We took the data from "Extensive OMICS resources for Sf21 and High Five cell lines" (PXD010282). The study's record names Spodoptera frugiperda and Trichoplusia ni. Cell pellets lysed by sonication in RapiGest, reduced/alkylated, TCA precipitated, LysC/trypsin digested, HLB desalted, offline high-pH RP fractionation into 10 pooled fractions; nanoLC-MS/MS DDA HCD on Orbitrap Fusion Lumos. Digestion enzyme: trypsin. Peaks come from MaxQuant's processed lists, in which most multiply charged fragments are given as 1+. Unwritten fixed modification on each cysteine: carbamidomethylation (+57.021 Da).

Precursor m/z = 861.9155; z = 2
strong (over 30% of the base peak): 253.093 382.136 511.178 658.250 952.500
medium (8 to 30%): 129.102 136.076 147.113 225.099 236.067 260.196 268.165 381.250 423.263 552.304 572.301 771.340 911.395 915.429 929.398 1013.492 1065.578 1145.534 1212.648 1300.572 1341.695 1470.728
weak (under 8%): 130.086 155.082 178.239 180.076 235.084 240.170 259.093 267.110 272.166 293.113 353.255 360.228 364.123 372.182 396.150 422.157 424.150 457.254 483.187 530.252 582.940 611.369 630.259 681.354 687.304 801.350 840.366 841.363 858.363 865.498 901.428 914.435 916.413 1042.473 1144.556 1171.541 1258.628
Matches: {"DHEEFISALEEYIK": "very high"}
Modifications: none | Molecular formula: C78H115N17O27 | Bond coverage: 12 of 13 | Measured neutral mass: 1721.816 Da
Fragment matches: 129.102 [y1-H2O+], 130.086 [y1-NH3+], 136.076 [Imm-Y], 147.113 [y1+], 225.099 [a2+], 235.084 [b2-H2O+], 253.093 [b2+], 259.093 [int EE], 260.196 [y2+], 267.110 [int HE], 293.113 [int EY], 364.123 [b3-H2O+], 382.136 [b3+], 396.150 [int HEE], 422.157 [int EEY], 423.263 [y3+], 483.187 [a4+], 511.178 [b4+], 552.304 [y4+], 658.250 [b5+], 681.354 [y5+], 771.340 [b6+], 840.366 [b7-H2O+], 858.363 [b7+], 911.395 [b8-H2O+], 929.398 [b8+], 952.500 [y8+], 1042.473 [b9+], 1065.578 [y9+], 1171.541 [b10+], 1212.648 [y10+], 1300.572 [b11+], 1341.695 [y11+], 1470.728 [y12+]